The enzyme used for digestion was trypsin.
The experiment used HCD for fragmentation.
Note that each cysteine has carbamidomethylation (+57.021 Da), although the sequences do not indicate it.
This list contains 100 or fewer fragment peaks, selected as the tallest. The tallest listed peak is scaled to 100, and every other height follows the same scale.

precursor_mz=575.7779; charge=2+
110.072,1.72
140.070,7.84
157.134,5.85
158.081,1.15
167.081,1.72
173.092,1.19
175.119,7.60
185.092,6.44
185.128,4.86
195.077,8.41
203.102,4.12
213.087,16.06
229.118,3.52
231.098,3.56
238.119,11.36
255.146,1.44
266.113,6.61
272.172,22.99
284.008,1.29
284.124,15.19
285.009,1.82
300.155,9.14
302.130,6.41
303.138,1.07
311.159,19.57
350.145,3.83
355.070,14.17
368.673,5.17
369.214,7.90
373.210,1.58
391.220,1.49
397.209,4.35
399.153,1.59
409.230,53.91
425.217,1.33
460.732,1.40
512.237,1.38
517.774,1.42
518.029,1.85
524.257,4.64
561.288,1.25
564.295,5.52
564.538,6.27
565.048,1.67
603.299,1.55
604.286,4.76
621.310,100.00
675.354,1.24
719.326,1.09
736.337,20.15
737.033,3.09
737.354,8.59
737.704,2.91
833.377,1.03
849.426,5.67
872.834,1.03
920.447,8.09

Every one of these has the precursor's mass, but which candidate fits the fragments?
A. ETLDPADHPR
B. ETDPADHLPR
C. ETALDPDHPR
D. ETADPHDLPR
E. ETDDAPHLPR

ETALDPDHPR (C). Matched b and y ions stand at 7 for A, 5 for B, 14 for C, 8 for D and 5 for E.

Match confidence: very strong
Fragment annotation: 110.07 [immonium H], 157.13 [internal AL-CO], 173.09 [internal TA], 175.12 [y1], 185.13 [internal AL], 203.10 [a2], 213.09 [b2-H2O], 229.12 [internal LD], 231.10 [b2], 255.15 [y2-NH3], 272.17 [y2], 284.12 [b3-H2O], 300.16 [internal ALD], 302.13 [b3], 311.16 [y5++], 350.15 [internal PDH], 368.67 [y6++], 391.22 [y3-H2O], 397.21 [b4-H2O], 409.23 [y3], 425.22 [y7++], 460.73 [y8++], 512.24 [b5-H2O], 524.26 [y4], 603.30 [y5-H2O], 604.29 [y5-NH3], 621.31 [y5], 736.34 [y6], 849.43 [y7], 920.45 [y8]